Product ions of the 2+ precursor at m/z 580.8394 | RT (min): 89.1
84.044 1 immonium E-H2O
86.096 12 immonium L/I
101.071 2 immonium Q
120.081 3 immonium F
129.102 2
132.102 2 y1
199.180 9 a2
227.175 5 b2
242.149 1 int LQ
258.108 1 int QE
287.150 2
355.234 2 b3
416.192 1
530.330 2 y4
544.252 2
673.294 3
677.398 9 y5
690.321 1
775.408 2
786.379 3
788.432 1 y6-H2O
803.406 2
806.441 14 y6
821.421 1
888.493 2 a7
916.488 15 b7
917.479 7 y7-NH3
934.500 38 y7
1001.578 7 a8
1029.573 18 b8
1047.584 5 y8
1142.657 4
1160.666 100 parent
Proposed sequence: LLQEFRELL [very high, 99%]
Mods: none | Formula: C54H89N13O15 | Calculated monoisotopic mass: 1159.6601 Da | Mass error: +3.6 ppm | Backbone bonds with an ion: 7 of 8 | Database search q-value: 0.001 | Source protein: Myomegalin (PDE4DIP, Q5VU43) | Position in protein: 449-457 | Order not shown by the fragments: R6-E7

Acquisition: The biological material was derived from Homo sapiens. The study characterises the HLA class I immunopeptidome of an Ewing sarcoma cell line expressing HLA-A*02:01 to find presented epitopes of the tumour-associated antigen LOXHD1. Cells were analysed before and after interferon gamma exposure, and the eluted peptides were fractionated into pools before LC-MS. Recorded for this sample: run type: fraction series; strain: SK-N-MC expressing HLA-A*02:01; material: cells; health: Ewing sarcoma; treatment: untreated; extract: HLA class I peptides (bb7.2 immunoprecipitation); fraction: 9. No protease digestion was performed before the peptides were measured. Instrument | Orbitrap Fusion.